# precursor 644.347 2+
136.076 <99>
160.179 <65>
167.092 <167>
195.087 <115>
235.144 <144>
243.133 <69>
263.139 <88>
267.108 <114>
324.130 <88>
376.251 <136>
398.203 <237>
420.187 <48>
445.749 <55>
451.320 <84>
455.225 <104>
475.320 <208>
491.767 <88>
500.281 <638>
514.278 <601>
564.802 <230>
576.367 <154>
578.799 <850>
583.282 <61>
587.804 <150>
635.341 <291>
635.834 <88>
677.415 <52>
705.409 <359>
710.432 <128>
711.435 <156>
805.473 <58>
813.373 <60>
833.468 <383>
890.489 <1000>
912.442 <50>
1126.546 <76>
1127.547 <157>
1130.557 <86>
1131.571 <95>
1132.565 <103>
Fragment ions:
int. GH-CO	167.092
int. GH	195.087
y2-H2O	243.133
int. HE	267.108
int. GHE	324.130
b1	376.251
y3	398.203
y4	455.225
b2	475.320
b7++	514.278
b3	576.367
b8++	578.799
y5	583.282
parent-H2O++	635.341
parent-NH3++	635.834
a4	677.415
b4	705.409
a5	805.473
y7	813.373
b5	833.468
b6	890.489
y8	912.442
Candidate: [+304.2071]-AVTEQGHEL
Conf.: high, 99%
Next best: none
Elemental formula: C49[13C]7H91N13[15N]2O19
Cleavages seen: 8 of 8
Neutral mass: 1286.679 Da

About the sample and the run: Sample source (organism): Mus musculus. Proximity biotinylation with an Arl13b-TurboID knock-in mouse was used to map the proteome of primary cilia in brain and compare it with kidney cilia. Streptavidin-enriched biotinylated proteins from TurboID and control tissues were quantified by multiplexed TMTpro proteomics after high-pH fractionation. Conditions of this sample: extract: streptavidin-enriched biotinylated proteins; fraction: fraction 1. Protease for the digest: trypsin. Fragmentation technique: HCD.